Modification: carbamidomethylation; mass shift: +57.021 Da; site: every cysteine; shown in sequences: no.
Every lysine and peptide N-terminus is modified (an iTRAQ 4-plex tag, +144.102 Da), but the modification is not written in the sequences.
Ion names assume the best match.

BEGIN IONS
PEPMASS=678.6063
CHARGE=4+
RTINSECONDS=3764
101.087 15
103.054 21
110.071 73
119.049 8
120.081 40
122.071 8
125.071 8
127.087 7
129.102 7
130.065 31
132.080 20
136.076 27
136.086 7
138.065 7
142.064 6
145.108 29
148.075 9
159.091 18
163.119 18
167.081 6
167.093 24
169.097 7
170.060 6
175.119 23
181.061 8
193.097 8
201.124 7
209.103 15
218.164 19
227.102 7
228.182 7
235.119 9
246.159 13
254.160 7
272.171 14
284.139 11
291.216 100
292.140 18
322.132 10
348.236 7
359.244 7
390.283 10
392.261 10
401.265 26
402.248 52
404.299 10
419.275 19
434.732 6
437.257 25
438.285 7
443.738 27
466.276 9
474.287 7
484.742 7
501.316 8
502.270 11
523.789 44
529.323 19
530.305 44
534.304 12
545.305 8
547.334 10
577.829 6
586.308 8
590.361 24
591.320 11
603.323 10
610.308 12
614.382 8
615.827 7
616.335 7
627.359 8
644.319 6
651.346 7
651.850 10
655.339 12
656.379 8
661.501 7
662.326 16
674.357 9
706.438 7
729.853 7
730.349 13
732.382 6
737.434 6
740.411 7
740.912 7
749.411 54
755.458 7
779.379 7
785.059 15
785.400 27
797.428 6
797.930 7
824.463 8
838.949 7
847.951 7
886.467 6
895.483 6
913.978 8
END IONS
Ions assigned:
y1+: 291.22
y2+: 419.28
y3+: 547.33
y5+: 749.41
y6+: 886.47
y6++: 443.74
y11++: 729.85
y12++: 779.38
y18+++: 785.06
b1+: 246.16
b2+: 359.24
b5+: 755.46
b8++: 577.83
b9++: 627.36
b11++: 740.41
b12++: 797.43
b13++: 847.95
y2-H2O+: 401.27
y2-NH3+: 402.25
y3-H2O+: 529.32
y3-NH3+: 530.31
y5-NH3+: 732.38
b3-H2O+: 438.29
b5-H2O+: 737.43
b13-H2O++: 838.95
a1+: 218.16
parent-NH3++++: 674.36
imm H: 110.07
imm W: 159.09
tag ion: 145.11
b11++ 13C: 740.91
y18+++ 13C: 785.40
b12++ 13C: 797.93
Putative peptide: TIPWLENRVPENTMHAMQQK (confidence 99%)
PTMs: only the fixed ones
Elemental formula: C113[13C]6H191N33[15N]2O33S2
Calculated monoisotopic mass: 2710.3927 Da
Precursor error: +1.3 ppm
Explained intensity: 45%
Backbone bonds with an ion: 13 of 19
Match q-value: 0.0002
Source protein: Alpha-actinin-1 (ACTN1, P12814)
Location: 293-312
Neutral mass: 2710.396 Da
Stretches of unproven order: P3-L5, E6-R8, P10-E11, A16-M17

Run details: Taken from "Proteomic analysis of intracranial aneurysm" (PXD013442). Organism: Homo sapiens. Sample details: material: brain vessel tissue; groups in itraq mix: control and three intracranial aneurysm subgroups (pooled). Enzyme: trypsin. The spectra come from LTQ Orbitrap, and fragmentation was by HCD.